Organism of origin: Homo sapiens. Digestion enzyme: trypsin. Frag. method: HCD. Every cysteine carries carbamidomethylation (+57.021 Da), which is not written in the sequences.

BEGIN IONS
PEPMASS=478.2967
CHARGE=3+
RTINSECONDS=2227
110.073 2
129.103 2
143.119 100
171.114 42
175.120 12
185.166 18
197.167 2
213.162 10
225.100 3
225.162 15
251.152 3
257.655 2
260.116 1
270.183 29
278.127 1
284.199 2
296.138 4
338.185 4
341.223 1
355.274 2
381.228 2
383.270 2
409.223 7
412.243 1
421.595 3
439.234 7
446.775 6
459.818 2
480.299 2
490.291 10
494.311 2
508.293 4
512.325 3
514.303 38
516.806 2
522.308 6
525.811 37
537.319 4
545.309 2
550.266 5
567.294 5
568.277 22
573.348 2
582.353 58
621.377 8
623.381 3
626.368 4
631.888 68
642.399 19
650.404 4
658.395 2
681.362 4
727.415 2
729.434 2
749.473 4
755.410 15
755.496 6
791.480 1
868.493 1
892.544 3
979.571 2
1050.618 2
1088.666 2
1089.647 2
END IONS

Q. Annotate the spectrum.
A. {"y1 +R": 175.120, "y4 +PLE": 514.303, "y4++": 257.655, "y5 +K": 642.399, "y7 +HL": 892.544, "y7++": 446.775, "y8 +S": 979.571, "y8++": 490.291, "y9 +A": 1050.618, "y9++": 525.811, "y10++ +L": 582.353, "y11++ +V": 631.888, "y11+++": 421.595, "b2 +GI": 171.114, "b3 +V": 270.183, "b4 +L": 383.270, "b8": 791.480, "y9-H2O++": 516.806, "y10-H2O++": 573.348, "y11-NH3++": 623.381, "b12-NH3++": 621.377, "a2": 143.119, "a4": 355.274, "internal IV-CO": 185.166, "internal IV": 213.162, "internal SH": 225.100, "internal HL": 251.152, "internal ASH-H2O": 278.127, "internal VLA": 284.199, "internal ASH": 296.138, "internal SHL": 338.185, "internal LASH": 409.223, "imm(H)": 110.073}

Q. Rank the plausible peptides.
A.
1. GIVLASHLKPLER (prob. 0.99)